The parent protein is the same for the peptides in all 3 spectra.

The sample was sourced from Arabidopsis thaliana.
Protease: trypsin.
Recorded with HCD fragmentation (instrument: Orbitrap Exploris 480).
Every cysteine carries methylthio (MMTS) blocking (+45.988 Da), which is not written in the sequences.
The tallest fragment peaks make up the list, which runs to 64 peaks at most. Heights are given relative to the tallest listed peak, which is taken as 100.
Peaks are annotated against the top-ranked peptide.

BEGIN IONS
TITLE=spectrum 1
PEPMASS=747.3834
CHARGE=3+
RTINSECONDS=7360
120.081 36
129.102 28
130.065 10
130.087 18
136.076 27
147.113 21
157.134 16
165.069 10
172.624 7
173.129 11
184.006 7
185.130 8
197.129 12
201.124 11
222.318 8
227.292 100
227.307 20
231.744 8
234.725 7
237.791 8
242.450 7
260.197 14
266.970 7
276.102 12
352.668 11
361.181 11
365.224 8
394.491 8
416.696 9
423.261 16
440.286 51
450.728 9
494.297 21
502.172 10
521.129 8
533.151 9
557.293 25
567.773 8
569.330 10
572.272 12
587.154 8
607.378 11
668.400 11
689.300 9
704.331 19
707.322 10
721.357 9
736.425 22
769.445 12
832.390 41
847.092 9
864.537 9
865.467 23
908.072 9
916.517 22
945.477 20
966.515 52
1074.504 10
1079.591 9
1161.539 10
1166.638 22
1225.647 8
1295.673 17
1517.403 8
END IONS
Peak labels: 129.102: y1-H2O | 130.087: y1-NH3 | 136.076: Imm-Y | 147.113: y1 | 157.134: int. LA-CO | 173.129: int. SL-CO | 185.130: int. LA | 201.124: int. SL | 260.197: y2 | 276.102: int. M[+15.9949]Q | 352.668: b6 2+ | 416.696: b7 2+ | 423.261: y3 | 494.297: y4 | 557.293: b5 | 572.272: b10-H2O 2+ | 607.378: y5 | 704.331: b6 | 736.425: y6 | 832.390: b7 | 865.467: y7 | 945.477: b8 | 966.515: y8 | 1074.504: b9 | 1079.591: y9 | 1161.539: b10 | 1166.638: y10 | 1295.673: y11
Assignment: KADLEM[+15.9949]QIESLTEELAYLK 0.99

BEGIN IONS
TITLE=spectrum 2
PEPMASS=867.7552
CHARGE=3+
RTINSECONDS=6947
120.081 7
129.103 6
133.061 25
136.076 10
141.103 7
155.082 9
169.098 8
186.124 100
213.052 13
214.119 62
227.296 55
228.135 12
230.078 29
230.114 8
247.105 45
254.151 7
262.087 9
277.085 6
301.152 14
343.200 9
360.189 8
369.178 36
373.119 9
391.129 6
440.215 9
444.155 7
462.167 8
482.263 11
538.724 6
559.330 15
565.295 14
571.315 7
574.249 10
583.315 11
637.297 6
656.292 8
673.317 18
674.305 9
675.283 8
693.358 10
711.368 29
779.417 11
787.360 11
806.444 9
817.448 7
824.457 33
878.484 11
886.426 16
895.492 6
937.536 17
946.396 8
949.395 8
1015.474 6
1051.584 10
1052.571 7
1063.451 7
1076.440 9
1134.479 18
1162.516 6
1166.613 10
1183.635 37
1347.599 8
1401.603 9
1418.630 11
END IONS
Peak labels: 133.061: y1 | 141.103: int. AP-CO | 155.082: int. PG | 169.098: int. AP | 186.124: a2 | 214.119: b2 | 228.135: int. LN | 230.078: y2-NH3 | 230.114: int. TQ | 247.105: y2 | 254.151: int. PGV | 262.087: int. M[+15.9949]N | 277.085: int. EM[+15.9949] | 301.152: b3 | 343.200: int. LTQ | 360.189: y3 | 369.178: int. PGVD | 373.119: int. EM[+15.9949]N-H2O | 391.129: int. EM[+15.9949]N | 462.167: int. EM[+15.9949]NA | 482.263: int. PGVDL | 574.249: b6 | 583.315: int. PGVDLT | 656.292: b7-NH3 | 673.317: b7 | 787.360: b8 | 886.426: b9 | 1015.474: b10 | 1162.516: b11 | 1166.613: y11-NH3 | 1183.635: y11 | 1347.599: b13 | 1401.603: b14-NH3 | 1418.630: b14
Assignment: NVSTGDVNVEM[+15.9949]NAAPGVDLTQLLNN 0.99

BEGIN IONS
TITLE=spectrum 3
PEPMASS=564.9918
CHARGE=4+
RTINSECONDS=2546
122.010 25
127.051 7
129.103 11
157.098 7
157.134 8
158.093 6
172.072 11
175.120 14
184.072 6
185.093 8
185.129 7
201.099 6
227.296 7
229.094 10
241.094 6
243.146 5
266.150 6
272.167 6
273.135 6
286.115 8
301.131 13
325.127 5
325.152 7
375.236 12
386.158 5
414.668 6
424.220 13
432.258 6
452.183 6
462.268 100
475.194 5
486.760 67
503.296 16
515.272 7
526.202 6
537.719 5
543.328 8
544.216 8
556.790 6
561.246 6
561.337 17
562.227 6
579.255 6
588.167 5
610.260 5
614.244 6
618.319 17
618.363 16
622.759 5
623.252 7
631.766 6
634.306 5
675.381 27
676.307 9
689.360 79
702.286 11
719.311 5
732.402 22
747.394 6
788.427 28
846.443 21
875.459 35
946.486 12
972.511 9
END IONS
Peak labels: 129.103: int. GV-CO | 157.098: int. GV | 158.093: y1-NH3 | 172.072: int. GGG | 175.120: y1 | 229.094: b4-H2O 2+ | 272.167: y5-H2O 2+ | 273.135: a2 | 301.131: b2 | 375.236: y3 | 452.183: b9-NH3 2+ | 462.268: y4 | 475.194: b4 | 537.719: b12-NH3 2+ | 543.328: y5-H2O | 544.216: b5-H2O | 561.337: y5 | 562.227: b5 | 618.363: y6 | 622.759: b15-H2O 2+ | 623.252: b15-NH3 2+ | 631.766: b15 2+ | 675.381: y7 | 702.286: b6-NH3 | 719.311: b6 | 732.402: y8 | 846.443: y10
Assignment: HYSSSR[+0.9840]SGGGGGGGGCGGGGGVSSLR 0.90

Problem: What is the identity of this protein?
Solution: Keratin, type I cytoskeletal 10 (KRT10, P13645, Homo sapiens).

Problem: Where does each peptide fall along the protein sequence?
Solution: HYSSSRSGGGGGGGGCGGGGGVSSLR (10-35), KADLEMQIESLTEELAYLK (266-284), NVSTGDVNVEMNAAPGVDLTQLLNN (296-320).

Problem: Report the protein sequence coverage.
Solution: 12% of the protein: 70 of 584 residues.